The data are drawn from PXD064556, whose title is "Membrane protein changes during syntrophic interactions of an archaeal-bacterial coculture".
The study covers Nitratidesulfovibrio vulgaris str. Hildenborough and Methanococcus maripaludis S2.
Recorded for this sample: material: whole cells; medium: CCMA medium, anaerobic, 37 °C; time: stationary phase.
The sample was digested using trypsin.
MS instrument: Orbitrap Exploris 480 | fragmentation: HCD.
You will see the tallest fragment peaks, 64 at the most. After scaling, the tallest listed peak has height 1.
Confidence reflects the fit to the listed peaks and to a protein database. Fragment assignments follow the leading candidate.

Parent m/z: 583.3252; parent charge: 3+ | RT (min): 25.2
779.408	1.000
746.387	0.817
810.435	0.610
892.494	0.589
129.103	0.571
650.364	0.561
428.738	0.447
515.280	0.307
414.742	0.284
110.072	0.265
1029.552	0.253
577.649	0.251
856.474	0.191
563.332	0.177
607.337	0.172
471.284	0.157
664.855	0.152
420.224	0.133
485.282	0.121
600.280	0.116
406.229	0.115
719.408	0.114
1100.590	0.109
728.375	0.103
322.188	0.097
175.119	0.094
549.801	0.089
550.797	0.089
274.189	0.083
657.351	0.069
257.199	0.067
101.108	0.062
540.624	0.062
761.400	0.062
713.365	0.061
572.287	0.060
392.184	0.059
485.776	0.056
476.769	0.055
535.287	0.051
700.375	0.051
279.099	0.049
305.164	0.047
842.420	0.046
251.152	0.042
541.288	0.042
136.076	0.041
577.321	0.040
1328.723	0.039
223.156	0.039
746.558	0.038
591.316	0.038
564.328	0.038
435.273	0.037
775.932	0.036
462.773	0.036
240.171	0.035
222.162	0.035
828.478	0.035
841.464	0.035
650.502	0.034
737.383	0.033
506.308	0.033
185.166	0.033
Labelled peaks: 101.108 is a1 | 110.072 is immonium H | 129.103 is b2²⁺ | 136.076 is immonium Y | 175.119 is y1 | 223.156 is internal HI-CO | 240.171 is b2-NH3 | 251.152 is internal HI | 257.199 is b2 | 279.099 is internal YD | 305.164 is y2-NH3 | 322.188 is y2 | 392.184 is internal YDL | 420.224 is b7-NH3²⁺ | 428.738 is b7²⁺ | 435.273 is y3 | 476.769 is b8-NH3²⁺ | 485.282 is b8²⁺ | 506.308 is y4 | 515.280 is y9²⁺ | 535.287 is b4 | 540.624 is y14³⁺ | 541.288 is b9-NH3²⁺ | 549.801 is b9²⁺ | 550.797 is y10²⁺ | 563.332 is y5 | 577.321 is prec-H2O³⁺ | 577.649 is prec-NH3³⁺ | 607.337 is y11²⁺ | 650.364 is y6 | 657.351 is b12²⁺ | 664.855 is y12²⁺ | 719.408 is b6 | 737.383 is y13-H2O²⁺ | 746.387 is y13²⁺ | 761.400 is y7-H2O | 779.408 is y7 | 810.435 is y14²⁺ | 828.478 is a7 | 856.474 is b7 | 892.494 is y8 | 1029.552 is y9 | 1100.590 is y10
Rank 1: KKYDLAHIESGAIFR
ID confidence: 0.99
PTMs: none
Formula: C80H126N22O22
Theoretical neutral mass: 1746.9417 Da
Precursor error: +6.9 ppm
Share of listed intensity explained: 85%
Backbone bonds with an ion: 14 of 14
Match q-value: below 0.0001
Protein: Adenylate kinase (adk, Q72AR0)
Residues: 22-36
Species: Nitratidesulfovibrio vulgaris
Neutral mass: 1746.954 Da
Order taken from the database: none